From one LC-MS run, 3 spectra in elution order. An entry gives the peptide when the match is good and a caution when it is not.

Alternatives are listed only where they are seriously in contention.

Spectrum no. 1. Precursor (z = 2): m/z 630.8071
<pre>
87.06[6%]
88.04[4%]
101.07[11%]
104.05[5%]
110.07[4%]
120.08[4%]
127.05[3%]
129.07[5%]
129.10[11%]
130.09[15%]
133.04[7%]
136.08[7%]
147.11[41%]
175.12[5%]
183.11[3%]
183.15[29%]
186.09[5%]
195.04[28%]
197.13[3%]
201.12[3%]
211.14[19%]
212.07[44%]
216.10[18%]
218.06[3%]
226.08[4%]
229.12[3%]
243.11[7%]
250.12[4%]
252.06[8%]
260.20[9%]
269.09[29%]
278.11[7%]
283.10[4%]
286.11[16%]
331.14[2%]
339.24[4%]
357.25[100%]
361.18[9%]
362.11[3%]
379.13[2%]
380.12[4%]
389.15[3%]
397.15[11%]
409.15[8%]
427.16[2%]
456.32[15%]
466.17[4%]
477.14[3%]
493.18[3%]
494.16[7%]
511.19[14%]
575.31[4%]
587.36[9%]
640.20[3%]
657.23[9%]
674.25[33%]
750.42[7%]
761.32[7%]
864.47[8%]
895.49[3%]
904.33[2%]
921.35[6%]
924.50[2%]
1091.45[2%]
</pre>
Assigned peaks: {"147.11": "y(1)", "260.20": "y(2)", "357.25": "y(3)", "456.32": "y(4)", "587.36": "y(5)", "750.42": "y(6)", "864.47": "y(7)", "212.07": "b(2)", "269.09": "b(3)", "397.15": "b(4)", "511.19": "b(5)", "674.25": "b(6)", "129.10": "y(1)-H2O", "130.09": "y(1)-NH3", "339.24": "y(3)-H2O", "195.04": "b(2)-NH3", "252.06": "b(3)-NH3", "379.13": "b(4)-H2O", "380.12": "b(4)-NH3", "493.18": "b(5)-H2O", "494.16": "b(5)-NH3", "657.23": "b(6)-NH3", "183.15": "int PI-CO", "186.09": "int GQ", "197.13": "int VP", "211.14": "int PI", "243.11": "int QN", "250.12": "int NY-CO", "278.11": "int NY", "409.15": "int NYM", "87.06": "Imm-N", "101.07": "Imm-Q", "104.05": "Imm-M", "136.08": "Imm-Y"}
Candidate sequences:
- N[Ammonia-loss]NGQNYMVPIK	0.35
- NN[Ammonia-loss]GQNYMVPIK	0.35
- something else	0.30
Same sequence; the site is what is uncertain.

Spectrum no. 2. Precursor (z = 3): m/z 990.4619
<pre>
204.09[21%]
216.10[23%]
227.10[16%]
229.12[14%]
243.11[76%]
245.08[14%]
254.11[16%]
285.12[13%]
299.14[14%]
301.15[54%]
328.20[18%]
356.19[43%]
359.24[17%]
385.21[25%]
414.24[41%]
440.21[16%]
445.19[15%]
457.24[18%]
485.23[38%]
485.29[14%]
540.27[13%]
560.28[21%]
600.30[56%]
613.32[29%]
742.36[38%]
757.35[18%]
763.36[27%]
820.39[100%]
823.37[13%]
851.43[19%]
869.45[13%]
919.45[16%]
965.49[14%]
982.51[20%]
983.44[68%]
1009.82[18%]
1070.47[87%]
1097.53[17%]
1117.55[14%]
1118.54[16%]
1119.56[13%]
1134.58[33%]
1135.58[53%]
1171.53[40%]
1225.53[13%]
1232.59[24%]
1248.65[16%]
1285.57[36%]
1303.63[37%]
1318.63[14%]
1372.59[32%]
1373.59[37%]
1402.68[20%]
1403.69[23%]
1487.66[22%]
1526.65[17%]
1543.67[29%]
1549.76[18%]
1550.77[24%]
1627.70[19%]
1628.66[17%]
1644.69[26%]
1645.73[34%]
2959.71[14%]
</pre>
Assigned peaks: {"301.15": "y(3)", "414.24": "y(4)", "600.30": "y(6)", "763.36": "y(7)", "820.39": "y(8)", "983.44": "y(9)", "1070.47": "y(10)", "1171.53": "y(11)", "1285.57": "y(12)", "1372.59": "y(13)", "1543.67": "y(15)", "1644.69": "y(16)", "243.11": "b(3)", "356.19": "b(4)", "485.23": "b(5)", "869.45": "b(9)", "982.51": "b(10)", "1097.53": "b(11)", "1526.65": "y(15)-NH3", "1627.70": "y(16)-NH3", "851.43": "b(9)-H2O", "965.49": "b(10)-NH3", "328.20": "a(4)", "216.10": "int NT", "227.10": "int EP", "229.12": "int ID", "245.08": "int DE", "445.19": "int DEVT", "613.32": "int PSSIID", "1373.59": "y(13) isotope"}
Candidate sequences:
- NAGLEPSSIIDEVTGNSNTSYGYDALN[Ammonia-loss]GK	0.75
- something else	0.25

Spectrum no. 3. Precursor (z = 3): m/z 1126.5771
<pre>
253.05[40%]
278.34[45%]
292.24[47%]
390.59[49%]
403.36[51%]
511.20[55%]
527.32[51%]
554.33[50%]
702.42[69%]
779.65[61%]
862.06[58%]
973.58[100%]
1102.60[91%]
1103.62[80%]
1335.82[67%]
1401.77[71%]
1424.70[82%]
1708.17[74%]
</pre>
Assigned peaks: {"702.42": "y(6)", "973.58": "y(9)", "1102.60": "y(10)", "554.33": "b(5)"}
Candidate sequences:
- VINNLDGTTTVNMNGGFDIANLEGTLQSLLNK as its M+1 isotope	0.40
- VINNLDGTTTVNMNGGFDIAN[Deamidated]LEGTLQSLLNK	0.10
- VINNLDGTTTVNMN[Deamidated]GGFDIANLEGTLQSLLNK	0.05
- something else	0.45
The extra dalton could be deamidation or an isotope peak.

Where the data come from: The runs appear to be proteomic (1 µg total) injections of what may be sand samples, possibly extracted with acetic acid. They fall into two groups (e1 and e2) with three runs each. The protein sample was treated with trypsin for digestion. Fragmentation technique: HCD.